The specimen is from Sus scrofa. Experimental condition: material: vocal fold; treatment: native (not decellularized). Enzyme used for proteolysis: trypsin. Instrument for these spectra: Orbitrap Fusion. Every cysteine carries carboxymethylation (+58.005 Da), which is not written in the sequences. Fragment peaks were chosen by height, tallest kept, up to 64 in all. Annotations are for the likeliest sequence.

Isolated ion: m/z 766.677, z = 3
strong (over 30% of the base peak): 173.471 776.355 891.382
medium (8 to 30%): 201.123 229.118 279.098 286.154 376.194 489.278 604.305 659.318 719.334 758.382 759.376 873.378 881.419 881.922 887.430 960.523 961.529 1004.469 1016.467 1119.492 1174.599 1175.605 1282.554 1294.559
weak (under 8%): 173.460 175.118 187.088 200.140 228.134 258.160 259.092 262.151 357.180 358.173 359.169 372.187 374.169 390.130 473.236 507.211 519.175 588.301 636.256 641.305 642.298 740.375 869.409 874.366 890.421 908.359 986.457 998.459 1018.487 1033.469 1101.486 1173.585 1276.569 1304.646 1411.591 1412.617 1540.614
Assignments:
m/z 175.118: y1 +R
m/z 262.151: y2 +S
m/z 376.194: y3 +N
m/z 489.278: y4 +I
m/z 604.305: y5 +D
m/z 719.334: y6 +D
m/z 776.355: y7 +G
m/z 891.382: y8 +D
m/z 1004.469: y9 +L
m/z 1119.492: y10 +D
m/z 1282.554: y11 +Y
m/z 1411.591: y12 +E
m/z 286.154: b2 +VW
m/z 659.318: b6
m/z 758.382: b7 +V
m/z 887.430: b8 +E
m/z 1016.467: b9 +E
m/z 1294.559: b11 +YD
m/z 359.169: y3-NH3
m/z 873.378: y8-H2O
m/z 986.457: y9-H2O
m/z 1101.486: y10-H2O
m/z 641.305: b6-H2O
m/z 740.375: b7-H2O
m/z 869.409: b8-H2O
m/z 998.459: b9-H2O
m/z 258.160: a2
m/z 200.140: int(QV-CO)
m/z 201.123: int(VE-CO)
m/z 228.134: int(QV)
m/z 229.118: int(VE)
m/z 259.092: int(EE)
m/z 279.098: int(YD)
m/z 357.180: int(QVE)
m/z 372.187: int(SGQV)
m/z 374.169: int(TSGQ)
m/z 507.211: int(YDLD)
Top candidate: VWTSGQVEEYDLDGDDINSR
P(correct): 99%
Modifications: none
Elemental formula: C97H144N26O39
Monoisotopic mass: 2297.0084 Da
Backbone bonds with an ion: 15 of 19
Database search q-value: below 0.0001